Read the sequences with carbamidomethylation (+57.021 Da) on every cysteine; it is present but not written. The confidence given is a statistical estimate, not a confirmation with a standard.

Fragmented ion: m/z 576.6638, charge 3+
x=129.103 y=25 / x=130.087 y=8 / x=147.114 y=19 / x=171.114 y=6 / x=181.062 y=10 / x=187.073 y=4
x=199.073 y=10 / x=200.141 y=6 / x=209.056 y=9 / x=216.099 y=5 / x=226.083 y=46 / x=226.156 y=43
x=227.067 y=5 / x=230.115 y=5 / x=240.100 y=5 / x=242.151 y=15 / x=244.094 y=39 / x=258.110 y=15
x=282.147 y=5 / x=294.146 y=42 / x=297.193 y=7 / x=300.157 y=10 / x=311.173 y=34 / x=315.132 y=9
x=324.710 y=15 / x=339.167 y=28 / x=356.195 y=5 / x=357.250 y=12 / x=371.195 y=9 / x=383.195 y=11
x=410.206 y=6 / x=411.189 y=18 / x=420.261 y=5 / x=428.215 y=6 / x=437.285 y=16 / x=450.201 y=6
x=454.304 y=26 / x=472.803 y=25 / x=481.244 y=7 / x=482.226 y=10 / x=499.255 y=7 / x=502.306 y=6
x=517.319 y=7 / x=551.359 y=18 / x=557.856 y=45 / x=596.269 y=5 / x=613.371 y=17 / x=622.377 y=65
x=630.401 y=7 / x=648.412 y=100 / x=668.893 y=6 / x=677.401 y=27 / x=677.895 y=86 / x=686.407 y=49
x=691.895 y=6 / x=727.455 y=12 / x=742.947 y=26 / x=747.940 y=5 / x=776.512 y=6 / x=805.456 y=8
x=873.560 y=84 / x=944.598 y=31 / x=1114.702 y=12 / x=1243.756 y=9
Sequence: ENIQEGLAPKPPPPIK
Assignment confidence: 99%
Molecular formula: C79H130N20O23
Precursor mass error: +4.5 ppm
Share of listed intensity explained: 82%
Bond coverage: 12 of 15
From protein: Mediator of RNA polymerase II transcription subunit 7 (MED7, O43513)
Protein positions: 24-39
Species: Homo sapiens
Observed mass: 1726.970 Da
Fragment assignments:
x=129.103 y=25 "y1-H2O" / x=130.087 y=8 "y1-NH3" / x=147.114 y=19 "y1" / x=171.114 y=6 "internal GL" / x=181.062 y=10 "none" / x=187.073 y=4 "internal EG"
x=199.073 y=10 "none" / x=200.141 y=6 "none" / x=209.056 y=9 "none" / x=216.099 y=5 "a2" / x=226.083 y=46 "b2-H2O" / x=226.156 y=43 "internal PK"
x=227.067 y=5 "b2-NH3" / x=230.115 y=5 "internal QE-CO" / x=240.100 y=5 "internal QE-H2O" / x=242.151 y=15 "internal IQ" / x=244.094 y=39 "b2" / x=258.110 y=15 "internal QE"
x=282.147 y=5 "internal EGL-H2O" / x=294.146 y=42 "none" / x=297.193 y=7 "internal APK" / x=300.157 y=10 "internal EGL" / x=311.173 y=34 "none" / x=315.132 y=9 "internal QEG"
x=324.710 y=15 "y6++" / x=339.167 y=28 "b3-H2O" / x=356.195 y=5 "internal NIQ" / x=357.250 y=12 "y3" / x=371.195 y=9 "internal IQE" / x=383.195 y=11 "none"
x=410.206 y=6 "none" / x=411.189 y=18 "none" / x=420.261 y=5 "internal PKPP" / x=428.215 y=6 "internal IQEG" / x=437.285 y=16 "y8++" / x=450.201 y=6 "none"
x=454.304 y=26 "y4" / x=472.803 y=25 "y9++" / x=481.244 y=7 "none" / x=482.226 y=10 "none" / x=499.255 y=7 "none" / x=502.306 y=6 "internal PPPPI"
x=517.319 y=7 "internal PKPPP" / x=551.359 y=18 "y5" / x=557.856 y=45 "y11++" / x=596.269 y=5 "b5-H2O" / x=613.371 y=17 "y12-H2O++" / x=622.377 y=65 "y12++"
x=630.401 y=7 "none" / x=648.412 y=100 "y6" / x=668.893 y=6 "none" / x=677.401 y=27 "y13-H2O++" / x=677.895 y=86 "y13-NH3++" / x=686.407 y=49 "y13++"
x=691.895 y=6 "none" / x=727.455 y=12 "none" / x=742.947 y=26 "y14++" / x=747.940 y=5 "none" / x=776.512 y=6 "y7" / x=805.456 y=8 "none"
x=873.560 y=84 "y8" / x=944.598 y=31 "y9" / x=1114.702 y=12 "y11" / x=1243.756 y=9 "y12"

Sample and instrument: In terms of species, the sample is from Homo sapiens. Dissociation method: HCD.